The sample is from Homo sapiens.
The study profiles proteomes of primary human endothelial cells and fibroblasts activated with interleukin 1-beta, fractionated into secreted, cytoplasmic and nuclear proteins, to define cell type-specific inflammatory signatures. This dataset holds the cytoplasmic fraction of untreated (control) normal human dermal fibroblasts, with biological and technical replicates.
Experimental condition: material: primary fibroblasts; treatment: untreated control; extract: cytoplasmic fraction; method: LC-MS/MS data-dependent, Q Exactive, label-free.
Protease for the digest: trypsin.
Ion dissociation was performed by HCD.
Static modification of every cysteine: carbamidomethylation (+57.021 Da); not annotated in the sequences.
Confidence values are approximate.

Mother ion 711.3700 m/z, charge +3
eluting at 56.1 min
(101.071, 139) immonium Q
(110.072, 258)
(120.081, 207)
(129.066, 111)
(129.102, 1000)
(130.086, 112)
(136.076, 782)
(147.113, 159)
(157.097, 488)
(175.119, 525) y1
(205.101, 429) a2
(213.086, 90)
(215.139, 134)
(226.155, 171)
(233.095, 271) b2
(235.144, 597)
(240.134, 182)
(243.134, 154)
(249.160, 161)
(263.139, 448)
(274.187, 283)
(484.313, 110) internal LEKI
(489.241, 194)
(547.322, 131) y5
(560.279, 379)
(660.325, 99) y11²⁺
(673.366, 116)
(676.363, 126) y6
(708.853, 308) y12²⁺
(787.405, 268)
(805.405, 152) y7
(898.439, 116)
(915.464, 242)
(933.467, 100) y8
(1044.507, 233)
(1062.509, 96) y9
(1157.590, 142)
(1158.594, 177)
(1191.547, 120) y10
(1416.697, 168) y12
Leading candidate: TMLEKIPKEEQEETSAIR
Match confidence: 99%
Measured neutral mass: 2131.088 Da